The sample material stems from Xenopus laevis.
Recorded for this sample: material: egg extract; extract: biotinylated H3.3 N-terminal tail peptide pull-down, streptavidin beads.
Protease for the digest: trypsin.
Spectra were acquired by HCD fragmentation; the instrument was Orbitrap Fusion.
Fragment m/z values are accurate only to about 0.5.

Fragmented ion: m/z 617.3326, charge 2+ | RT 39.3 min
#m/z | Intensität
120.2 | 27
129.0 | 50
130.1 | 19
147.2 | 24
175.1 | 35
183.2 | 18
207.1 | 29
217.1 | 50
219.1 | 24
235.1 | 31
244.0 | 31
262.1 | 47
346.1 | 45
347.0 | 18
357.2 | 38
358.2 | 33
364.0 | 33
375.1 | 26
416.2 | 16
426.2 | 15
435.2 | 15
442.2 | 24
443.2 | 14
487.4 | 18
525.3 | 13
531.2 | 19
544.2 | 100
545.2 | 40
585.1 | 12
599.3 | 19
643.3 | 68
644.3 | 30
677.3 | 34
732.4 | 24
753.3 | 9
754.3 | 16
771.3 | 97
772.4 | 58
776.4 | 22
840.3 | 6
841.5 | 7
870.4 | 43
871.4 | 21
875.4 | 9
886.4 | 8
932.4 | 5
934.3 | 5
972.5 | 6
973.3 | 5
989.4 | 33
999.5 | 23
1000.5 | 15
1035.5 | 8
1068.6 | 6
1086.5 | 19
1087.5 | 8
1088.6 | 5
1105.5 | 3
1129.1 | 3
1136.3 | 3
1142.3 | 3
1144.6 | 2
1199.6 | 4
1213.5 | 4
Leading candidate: FSEVQVGALQR
Confidence in the match: 99%
Other candidates: none in contention
Modifications: none
Formula: C54H88N16O17
Theoretical neutral mass: 1232.6513 Da
Mass error: -0.6 ppm
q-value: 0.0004
Protein match: Ubiquitin-like modifier-activating enzyme ATG7 (LOC108704011, A0A8J1MYJ6)
Organism: Xenopus laevis
Neutral mass: 1232.651 Da
Peak identities: 175.1 [y1] | 207.1 [a2] | 217.1 [b2-H2O] | 235.1 [b2] | 346.1 [b3-H2O] | 364.0 [b3] | 416.2 [y3] | 435.2 [a4] | 487.4 [y4] | 544.2 [y5] | 545.2 [y5 isotope] | 643.3 [y6] | 644.3 [y6 isotope] | 754.3 [y7-NH3] | 771.3 [y7] | 772.4 [y7 isotope] | 870.4 [y8] | 871.4 [y8 isotope] | 999.5 [y9] | 1000.5 [y9 isotope] | 1068.6 [y10-H2O] | 1086.5 [y10] | 1087.5 [y10 isotope]